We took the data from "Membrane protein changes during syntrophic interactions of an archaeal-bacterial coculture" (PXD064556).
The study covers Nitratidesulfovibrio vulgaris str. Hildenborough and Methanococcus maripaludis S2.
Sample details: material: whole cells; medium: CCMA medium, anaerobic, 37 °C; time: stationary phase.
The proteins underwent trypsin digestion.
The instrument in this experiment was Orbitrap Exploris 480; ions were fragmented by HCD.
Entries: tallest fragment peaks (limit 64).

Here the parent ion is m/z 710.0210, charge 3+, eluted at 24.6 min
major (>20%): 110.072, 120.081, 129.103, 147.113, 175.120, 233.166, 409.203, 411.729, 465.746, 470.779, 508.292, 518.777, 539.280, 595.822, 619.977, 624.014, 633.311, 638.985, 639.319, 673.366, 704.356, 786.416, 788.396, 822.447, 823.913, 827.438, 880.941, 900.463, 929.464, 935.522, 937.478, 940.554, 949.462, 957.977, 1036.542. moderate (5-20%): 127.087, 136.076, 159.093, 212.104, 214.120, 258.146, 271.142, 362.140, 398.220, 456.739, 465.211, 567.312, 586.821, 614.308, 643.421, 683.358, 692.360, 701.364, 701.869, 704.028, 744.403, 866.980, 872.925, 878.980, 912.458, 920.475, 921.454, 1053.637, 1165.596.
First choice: GGVGPNAGH[Oxidation]TVEVDGEKYGIR
Confidence: medium, 70%
Could also be: none
Neutral mass: 2127.041 Da
Interpreted peaks:
  639.319 y_18(3+) M+1
  823.913 y_15(2+)
  788.396 y_14(2+)
  929.464 y_17(2+)
  822.447 y_7
  638.985 y_18(3+)
  937.478 y_8
  957.977 y_18(2+)
  880.941 y_16(2+)
  110.072 immonium H
  508.292 y_4
  411.729 y_7(2+)
  1036.542 y_9
  949.462 y_18-17(2+)
  175.120 y_1
  518.777 y_9(2+)
  136.076 immonium Y
  1165.596 y_10
  271.142 b_4
  465.211 b_6-17
  214.120 b_3
  683.358 y_12(2+)